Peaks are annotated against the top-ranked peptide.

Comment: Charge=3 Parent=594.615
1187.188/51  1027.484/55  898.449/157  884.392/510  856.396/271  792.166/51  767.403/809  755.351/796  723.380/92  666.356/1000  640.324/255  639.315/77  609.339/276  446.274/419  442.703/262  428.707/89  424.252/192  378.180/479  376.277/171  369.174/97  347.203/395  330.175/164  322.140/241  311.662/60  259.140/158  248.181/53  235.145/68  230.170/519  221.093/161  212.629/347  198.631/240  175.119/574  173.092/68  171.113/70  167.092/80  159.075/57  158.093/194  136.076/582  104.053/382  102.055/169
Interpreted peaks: 175.119 (y1), 347.203 (y3), 446.274 (y4), 609.339 (y5), 666.356 (y6), 767.403 (y7), 898.449 (y8), 1027.484 (y9), 424.252 (b1), 212.629 (b1²⁺), 640.324 (b3), 755.351 (b4), 378.180 (b4²⁺), 884.392 (b5), 442.703 (b5²⁺), 158.093 (y1-NH3), 259.140 (y2-NH3), 330.175 (y3-NH3), 311.662 (b3-H2O²⁺), 369.174 (b4-H2O²⁺), 856.396 (a5), 159.075 (int TG), 171.113 (int VA), 173.092 (int AT), 221.093 (int GY), 322.140 (int TGY), 102.055 (immonium E), 104.053 (immonium M), 136.076 (immonium Y), 230.170 (intact tag)
Proposed sequence: (+229.16)-H(+57.02)TDDEMTGYVATR
Assignment confidence: 90%
Alternative assignments: none
Modified residues: a TMT 6/10/11-plex tag on the N-terminus and carbamidomethylation on H1 | Elemental formula: C71[13C]4H117N20[15N]O27S | Monoisotopic mass: 1780.8253 Da | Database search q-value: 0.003 | Protein: Mitogen-activated protein kinase 14 (MAPK14, Q16539) | Measured neutral mass: 1780.823 Da | Order not fixed by the main ion series: T2-D3, A11-T12

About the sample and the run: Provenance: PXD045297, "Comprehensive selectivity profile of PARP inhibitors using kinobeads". Source species: Homo sapiens. Recorded for this sample: material: lysate mix of HEK293, K-562, HepG2 cells and placenta; method: kinobeads pull-down, TMT labelled. Peptides were produced with trypsin as the protease.